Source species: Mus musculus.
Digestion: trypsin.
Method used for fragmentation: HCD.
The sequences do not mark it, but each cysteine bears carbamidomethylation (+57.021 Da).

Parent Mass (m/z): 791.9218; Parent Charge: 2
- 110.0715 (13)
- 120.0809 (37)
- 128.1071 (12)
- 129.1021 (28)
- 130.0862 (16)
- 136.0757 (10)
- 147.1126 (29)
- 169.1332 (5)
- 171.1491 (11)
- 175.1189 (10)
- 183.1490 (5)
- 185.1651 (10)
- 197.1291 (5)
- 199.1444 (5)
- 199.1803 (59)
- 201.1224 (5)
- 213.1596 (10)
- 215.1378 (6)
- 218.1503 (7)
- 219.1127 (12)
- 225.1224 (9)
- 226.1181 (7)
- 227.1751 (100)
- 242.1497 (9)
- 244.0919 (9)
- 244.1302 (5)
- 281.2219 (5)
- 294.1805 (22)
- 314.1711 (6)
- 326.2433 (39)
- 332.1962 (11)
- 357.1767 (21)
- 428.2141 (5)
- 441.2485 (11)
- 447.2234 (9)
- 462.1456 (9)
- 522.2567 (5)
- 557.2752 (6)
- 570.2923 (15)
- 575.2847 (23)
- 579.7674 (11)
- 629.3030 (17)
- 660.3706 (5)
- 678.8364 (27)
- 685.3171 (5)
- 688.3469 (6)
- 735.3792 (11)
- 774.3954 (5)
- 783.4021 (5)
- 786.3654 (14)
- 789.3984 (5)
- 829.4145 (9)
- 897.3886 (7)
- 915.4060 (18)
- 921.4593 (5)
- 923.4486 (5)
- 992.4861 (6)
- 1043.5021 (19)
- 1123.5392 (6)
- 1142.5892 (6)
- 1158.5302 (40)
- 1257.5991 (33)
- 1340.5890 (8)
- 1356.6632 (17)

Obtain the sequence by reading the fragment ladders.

The precursor has m/z 791.9218 and charge 2+, which gives a neutral mass of 1581.829 Da.

With water plus a proton (19.018) as the starting point, the y ladder from the C-terminus reads:
y1 147.1126: +128.0948 = K
y2 294.1805: +147.0679 = F
y3 441.2485: +147.0680 = F
y4 570.2923: +129.0438 = E
y5 685.3171: +115.0248 = D
y6 786.3654: +101.0483 = T
y7 915.4060: +129.0406 = E
y8 1043.5021: +128.0961 = K
y9 1158.5302: +115.0281 = D
y10 1257.5991: +99.0689 = V
y11 1356.6632: +99.0641 = V
From the final y ion to the whole peptide (MH+): 226.17 = a gap consistent with L/I + L/I

b series, N-terminal residue first, counted from a proton (1.007):
b2 227.1751: +226.1678 = a gap consistent with L/I + L/I
b3 326.2433: +99.0682 = V
b(n) 1142.5892: +816.3459 = residues not identified by this step
Subtracting water and the last b ion from MH+: 422.24 = residues not identified by this step

Combined: [226.1678]VVDKETDEFFK. These steps give only the mass of each gap.

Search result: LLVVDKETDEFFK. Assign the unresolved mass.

The gap of 226.1678 is LL, calculated 226.168.
The peptide's calculated mass is 1581.829 Da.

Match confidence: 99%
Labelled peaks: immonium F 120.0809 | y1-H2O+ 129.1021 | y1-NH3+ 130.0862 | y1+ 147.1126 | int(VV-CO) 171.1491 | int(LV-CO) 185.1651 | int(VV) 199.1444 | a2+ 199.1803 | int(LV) 213.1596 | b2+ 227.1751 | int(DK) 244.1302 | y2+ 294.1805 | int(VVD) 314.1711 | b3+ 326.2433 | y3+ 441.2485 | y8++ 522.2567 | y4+ 570.2923 | y9++ 579.7674 | y10++ 629.3030 | y11++ 678.8364 | y5+ 685.3171 | y12++ 735.3792 | precursor-NH3++ 783.4021 | y6+ 786.3654 | y7-H2O+ 897.3886 | y7+ 915.4060 | y8+ 1043.5021 | b10+ 1142.5892 | y9+ 1158.5302 | y10+ 1257.5991 | y11+ 1356.6632